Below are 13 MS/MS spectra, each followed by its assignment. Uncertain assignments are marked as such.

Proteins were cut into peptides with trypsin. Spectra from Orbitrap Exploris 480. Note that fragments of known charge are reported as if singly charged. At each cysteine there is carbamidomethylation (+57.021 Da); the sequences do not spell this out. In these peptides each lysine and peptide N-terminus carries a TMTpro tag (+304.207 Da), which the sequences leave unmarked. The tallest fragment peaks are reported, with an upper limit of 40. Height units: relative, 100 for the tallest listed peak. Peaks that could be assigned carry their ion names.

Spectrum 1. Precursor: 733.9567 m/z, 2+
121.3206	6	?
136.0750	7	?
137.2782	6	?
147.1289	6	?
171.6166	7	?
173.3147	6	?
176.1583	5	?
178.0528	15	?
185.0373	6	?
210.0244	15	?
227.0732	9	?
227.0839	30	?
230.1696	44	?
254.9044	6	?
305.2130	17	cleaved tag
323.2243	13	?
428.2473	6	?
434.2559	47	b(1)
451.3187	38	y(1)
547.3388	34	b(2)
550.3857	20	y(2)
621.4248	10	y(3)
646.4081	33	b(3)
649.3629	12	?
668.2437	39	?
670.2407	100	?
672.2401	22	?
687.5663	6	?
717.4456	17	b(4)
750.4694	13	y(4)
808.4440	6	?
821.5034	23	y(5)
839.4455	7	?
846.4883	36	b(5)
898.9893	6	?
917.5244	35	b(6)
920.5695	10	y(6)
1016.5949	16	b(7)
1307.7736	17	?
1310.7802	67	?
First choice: EIVAEAVK, 0.99
Theoretical neutral mass: 1465.9001 Da
Error: -0.9 ppm
Bonds covered: 7 of 7

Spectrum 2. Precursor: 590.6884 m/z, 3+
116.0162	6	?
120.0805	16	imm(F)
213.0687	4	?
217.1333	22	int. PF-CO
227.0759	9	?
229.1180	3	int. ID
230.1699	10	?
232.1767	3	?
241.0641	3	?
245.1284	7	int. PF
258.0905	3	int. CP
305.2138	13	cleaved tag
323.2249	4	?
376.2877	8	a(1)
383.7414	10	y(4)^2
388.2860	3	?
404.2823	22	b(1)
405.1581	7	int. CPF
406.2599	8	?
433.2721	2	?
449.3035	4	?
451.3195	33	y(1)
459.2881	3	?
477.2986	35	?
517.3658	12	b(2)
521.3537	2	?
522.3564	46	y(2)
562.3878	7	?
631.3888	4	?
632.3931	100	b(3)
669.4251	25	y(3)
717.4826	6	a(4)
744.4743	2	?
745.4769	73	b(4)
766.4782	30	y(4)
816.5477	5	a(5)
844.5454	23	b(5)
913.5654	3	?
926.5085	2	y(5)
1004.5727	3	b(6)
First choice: VIDLVCPFAK, 0.99
Theoretical neutral mass: 1769.0407 Da
Error: +1.5 ppm
Bonds covered: 9 of 9

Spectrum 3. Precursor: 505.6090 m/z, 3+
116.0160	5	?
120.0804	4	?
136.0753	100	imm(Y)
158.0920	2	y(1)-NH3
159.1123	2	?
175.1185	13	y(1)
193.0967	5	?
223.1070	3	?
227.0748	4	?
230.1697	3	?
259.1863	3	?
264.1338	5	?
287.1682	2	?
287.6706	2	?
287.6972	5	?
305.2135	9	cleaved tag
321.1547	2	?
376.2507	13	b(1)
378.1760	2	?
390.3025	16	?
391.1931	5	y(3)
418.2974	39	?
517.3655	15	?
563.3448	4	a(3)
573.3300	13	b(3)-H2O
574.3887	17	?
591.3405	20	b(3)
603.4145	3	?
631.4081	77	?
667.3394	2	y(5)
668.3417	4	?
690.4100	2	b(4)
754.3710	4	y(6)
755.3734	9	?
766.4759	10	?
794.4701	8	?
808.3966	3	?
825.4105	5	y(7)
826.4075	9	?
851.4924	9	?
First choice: AQSVASYLTDR, 0.99
Theoretical neutral mass: 1513.8061 Da
Error: -0.6 ppm
Bonds covered: 7 of 10

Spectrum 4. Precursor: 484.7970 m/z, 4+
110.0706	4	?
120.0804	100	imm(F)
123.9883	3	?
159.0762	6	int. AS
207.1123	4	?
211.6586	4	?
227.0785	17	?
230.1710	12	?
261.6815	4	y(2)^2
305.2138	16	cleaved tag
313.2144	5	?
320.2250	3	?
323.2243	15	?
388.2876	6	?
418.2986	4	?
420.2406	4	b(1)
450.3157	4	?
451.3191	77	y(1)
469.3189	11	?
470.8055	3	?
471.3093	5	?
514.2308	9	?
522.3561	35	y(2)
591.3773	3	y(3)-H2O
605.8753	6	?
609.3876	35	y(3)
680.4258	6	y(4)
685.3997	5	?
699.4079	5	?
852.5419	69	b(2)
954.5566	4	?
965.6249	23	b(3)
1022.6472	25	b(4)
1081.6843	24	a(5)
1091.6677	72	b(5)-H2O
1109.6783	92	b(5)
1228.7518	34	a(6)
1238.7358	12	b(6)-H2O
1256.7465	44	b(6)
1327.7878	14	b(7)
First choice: DKIGSFASAK, 0.99
Theoretical neutral mass: 1935.1611 Da
Error: -1.1 ppm
Bonds covered: 9 of 9

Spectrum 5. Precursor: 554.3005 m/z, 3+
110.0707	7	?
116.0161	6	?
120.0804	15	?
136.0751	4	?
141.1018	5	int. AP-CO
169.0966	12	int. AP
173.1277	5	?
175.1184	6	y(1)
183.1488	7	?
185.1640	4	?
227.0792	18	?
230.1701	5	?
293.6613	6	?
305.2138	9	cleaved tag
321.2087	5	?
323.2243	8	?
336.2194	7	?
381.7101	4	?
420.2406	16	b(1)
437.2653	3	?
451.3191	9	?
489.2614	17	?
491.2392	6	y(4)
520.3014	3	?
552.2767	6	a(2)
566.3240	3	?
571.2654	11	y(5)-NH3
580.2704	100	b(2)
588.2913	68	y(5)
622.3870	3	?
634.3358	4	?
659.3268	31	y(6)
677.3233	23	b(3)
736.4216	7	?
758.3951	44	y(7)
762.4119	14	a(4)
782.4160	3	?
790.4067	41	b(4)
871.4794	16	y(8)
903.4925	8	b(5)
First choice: DCPLLVAPAMNR, 0.99
Theoretical neutral mass: 1659.8761 Da
Error: +2.1 ppm
Bonds covered: 9 of 11

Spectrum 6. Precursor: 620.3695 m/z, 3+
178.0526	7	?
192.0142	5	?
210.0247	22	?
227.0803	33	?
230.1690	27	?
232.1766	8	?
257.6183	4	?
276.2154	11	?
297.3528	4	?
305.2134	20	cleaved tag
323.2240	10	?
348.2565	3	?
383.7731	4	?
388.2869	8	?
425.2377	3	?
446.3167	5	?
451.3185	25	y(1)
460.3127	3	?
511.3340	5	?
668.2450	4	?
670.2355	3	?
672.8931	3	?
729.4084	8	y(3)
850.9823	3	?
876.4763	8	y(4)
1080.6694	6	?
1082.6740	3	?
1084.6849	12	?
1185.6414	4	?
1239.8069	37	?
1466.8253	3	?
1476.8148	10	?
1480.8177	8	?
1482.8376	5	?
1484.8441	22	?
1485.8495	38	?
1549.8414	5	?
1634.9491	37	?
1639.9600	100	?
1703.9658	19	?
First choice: M[+15.9949]KVFYDK, 0.90
Theoretical neutral mass: 1858.0844 Da
Error: +1.2 ppm
Bonds covered: 3 of 6

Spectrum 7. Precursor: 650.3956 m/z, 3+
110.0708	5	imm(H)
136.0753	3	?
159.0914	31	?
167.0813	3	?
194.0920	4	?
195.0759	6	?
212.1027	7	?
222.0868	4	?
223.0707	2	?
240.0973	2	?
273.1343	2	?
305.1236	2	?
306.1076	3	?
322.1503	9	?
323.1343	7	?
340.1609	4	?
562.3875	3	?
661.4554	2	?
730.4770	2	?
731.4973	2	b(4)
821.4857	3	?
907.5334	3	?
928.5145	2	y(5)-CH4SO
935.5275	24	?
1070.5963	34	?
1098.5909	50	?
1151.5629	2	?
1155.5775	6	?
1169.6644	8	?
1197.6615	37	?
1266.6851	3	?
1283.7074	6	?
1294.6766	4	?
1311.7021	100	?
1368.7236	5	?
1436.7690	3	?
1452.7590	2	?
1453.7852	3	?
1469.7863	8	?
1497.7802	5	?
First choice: ILVTLLHEM[+15.9949]QK, 0.60

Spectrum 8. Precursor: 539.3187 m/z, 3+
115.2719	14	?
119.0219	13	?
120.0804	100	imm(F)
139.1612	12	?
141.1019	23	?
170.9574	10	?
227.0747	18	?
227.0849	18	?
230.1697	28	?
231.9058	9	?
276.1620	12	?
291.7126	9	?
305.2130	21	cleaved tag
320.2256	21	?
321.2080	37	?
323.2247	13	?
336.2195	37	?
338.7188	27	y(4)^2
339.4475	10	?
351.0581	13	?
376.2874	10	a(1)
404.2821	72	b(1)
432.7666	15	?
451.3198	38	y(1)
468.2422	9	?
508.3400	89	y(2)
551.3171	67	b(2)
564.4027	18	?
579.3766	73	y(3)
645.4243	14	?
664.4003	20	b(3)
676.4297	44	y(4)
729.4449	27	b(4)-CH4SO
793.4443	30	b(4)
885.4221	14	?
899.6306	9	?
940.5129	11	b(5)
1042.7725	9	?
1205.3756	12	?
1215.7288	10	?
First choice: VM[+15.9949]IEFPAGK, 0.99
Theoretical neutral mass: 1614.9300 Da
Error: +2.6 ppm
Bonds covered: 8 of 8

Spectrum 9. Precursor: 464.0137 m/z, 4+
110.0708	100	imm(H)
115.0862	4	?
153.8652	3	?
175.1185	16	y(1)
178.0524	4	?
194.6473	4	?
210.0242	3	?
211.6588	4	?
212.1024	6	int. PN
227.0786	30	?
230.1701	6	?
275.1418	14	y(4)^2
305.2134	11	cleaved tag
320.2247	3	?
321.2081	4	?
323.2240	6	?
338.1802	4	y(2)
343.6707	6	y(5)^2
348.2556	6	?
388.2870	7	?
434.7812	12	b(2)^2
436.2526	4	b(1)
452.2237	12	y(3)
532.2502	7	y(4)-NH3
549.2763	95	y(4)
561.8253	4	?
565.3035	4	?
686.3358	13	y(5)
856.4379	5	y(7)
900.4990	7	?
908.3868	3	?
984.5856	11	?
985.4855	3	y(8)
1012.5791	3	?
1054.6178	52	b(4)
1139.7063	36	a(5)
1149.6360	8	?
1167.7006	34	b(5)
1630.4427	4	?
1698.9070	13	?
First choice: MKEGIHPNYR, 0.99
Theoretical neutral mass: 1852.0275 Da
Error: -1.0 ppm
Bonds covered: 9 of 9

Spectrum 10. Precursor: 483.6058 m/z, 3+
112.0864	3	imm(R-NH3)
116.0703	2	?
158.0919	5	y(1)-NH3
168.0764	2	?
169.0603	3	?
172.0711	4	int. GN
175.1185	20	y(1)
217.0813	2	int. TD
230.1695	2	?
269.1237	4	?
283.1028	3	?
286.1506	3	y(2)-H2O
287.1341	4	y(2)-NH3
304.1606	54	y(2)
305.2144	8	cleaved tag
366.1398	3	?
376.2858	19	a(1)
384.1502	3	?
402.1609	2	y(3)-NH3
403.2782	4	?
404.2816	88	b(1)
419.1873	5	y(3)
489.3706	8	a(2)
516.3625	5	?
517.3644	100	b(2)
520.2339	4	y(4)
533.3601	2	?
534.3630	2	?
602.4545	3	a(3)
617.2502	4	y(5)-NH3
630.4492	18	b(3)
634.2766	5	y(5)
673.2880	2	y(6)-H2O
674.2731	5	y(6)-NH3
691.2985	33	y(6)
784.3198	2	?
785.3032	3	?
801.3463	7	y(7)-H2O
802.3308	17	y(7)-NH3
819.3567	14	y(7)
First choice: VLIQGNTDER, 0.99
Theoretical neutral mass: 1447.7955 Da
Error: +0.0 ppm
Bonds covered: 9 of 9

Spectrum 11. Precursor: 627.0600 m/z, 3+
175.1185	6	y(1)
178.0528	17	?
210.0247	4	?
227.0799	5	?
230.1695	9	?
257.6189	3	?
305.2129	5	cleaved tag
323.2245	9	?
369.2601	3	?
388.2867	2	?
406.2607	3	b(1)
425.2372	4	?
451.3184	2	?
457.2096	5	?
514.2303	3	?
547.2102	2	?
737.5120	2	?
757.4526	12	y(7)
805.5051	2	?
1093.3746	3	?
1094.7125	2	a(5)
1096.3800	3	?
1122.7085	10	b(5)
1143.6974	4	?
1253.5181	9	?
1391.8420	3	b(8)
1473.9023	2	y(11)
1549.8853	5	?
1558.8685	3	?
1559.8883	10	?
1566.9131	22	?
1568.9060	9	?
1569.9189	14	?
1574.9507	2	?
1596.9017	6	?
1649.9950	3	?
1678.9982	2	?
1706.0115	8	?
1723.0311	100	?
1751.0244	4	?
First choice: TLNGKPATIVTR, 0.90
Theoretical neutral mass: 1878.1548 Da
Error: +1.8 ppm
Bonds covered: 4 of 11

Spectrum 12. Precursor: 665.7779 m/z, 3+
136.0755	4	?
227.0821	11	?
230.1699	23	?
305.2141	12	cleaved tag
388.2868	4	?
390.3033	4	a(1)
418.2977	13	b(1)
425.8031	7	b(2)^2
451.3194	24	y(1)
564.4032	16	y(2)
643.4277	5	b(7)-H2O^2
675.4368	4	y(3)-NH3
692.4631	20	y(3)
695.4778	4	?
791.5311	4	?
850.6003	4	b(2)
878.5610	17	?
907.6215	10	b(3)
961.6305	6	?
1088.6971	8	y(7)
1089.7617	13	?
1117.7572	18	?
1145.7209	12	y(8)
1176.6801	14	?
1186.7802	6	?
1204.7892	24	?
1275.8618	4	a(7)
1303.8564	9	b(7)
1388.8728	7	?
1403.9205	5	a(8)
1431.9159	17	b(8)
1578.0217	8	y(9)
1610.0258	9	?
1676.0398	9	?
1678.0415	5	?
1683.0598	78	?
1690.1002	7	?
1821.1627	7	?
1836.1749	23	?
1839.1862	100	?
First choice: LKGPVSIQLK, 0.99
Theoretical neutral mass: 1994.3074 Da
Error: +2.3 ppm
Bonds covered: 6 of 9

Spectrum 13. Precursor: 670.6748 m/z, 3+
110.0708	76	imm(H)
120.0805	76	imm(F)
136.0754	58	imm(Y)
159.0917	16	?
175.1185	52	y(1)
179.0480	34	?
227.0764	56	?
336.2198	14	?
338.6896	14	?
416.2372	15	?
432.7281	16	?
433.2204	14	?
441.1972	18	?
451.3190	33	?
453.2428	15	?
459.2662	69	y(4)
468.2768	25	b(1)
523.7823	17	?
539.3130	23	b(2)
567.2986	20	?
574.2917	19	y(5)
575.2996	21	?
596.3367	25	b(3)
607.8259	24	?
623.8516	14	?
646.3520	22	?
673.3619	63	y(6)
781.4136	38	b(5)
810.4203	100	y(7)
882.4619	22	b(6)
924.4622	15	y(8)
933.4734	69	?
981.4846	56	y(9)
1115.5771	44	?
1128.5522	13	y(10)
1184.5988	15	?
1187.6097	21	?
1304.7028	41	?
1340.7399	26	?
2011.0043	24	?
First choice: YAGGQTFGNHVDNAVR, 0.99
Theoretical neutral mass: 2009.0040 Da
Error: -0.7 ppm
Bonds covered: 12 of 15